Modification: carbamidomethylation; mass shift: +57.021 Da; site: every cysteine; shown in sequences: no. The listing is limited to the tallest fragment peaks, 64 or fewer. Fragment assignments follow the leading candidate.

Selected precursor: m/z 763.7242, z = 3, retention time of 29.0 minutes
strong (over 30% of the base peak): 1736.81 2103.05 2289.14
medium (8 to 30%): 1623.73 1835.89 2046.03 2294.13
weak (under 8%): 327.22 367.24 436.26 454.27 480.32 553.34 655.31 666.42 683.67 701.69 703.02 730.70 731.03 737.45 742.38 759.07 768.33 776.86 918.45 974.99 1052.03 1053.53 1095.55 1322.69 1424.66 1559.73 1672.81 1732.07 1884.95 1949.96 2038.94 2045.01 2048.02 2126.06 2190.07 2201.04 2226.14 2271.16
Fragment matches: 655.31: y11(2+) | 776.86: y13(2+) | 1623.73: y14 | 1736.81: y15 | 1835.89: y16 | 918.45: y16(2+) | 974.99: y17(2+) | 2046.03: y18 | 2103.05: y19 | 1052.03: y19(2+) | 701.69: y19(3+) | 2190.07: y20 | 1095.55: y20(2+) | 730.70: y20(3+) | 454.27: b5 | 553.34: b6 | 666.42: b7 | 737.45: b8 | 768.33: y13-NH3(2+) | 1559.73: y14-CH4SO | 1672.81: y15-CH4SO | 436.26: b5-H2O | 742.38: p-CH4SO(3+) | 2289.14: p | 367.24: GPLV internal | 731.03: y20(3+) isotope
Putative IDs:
  VSGPLVIAENM[+15.9949]HGAAM[+15.9949]YELVR, probability 0.90
Explained intensity: 86%
Bond coverage: 9 of 20
Precursor neutral mass: 2288.151 Da

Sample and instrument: Source organism: Phytophthora nicotianae. Recorded for this sample: material: zoospore flagella membrane fraction; time: zoospore stage; medium: V8 liquid medium, then 2% water agar for 7 days, zoospores released in water; extract: membrane-enriched (Mem-PER), SDS-PAGE gel band in-gel tryptic digest. The proteins had been digested by trypsin. Which instrument? timsTOF Pro.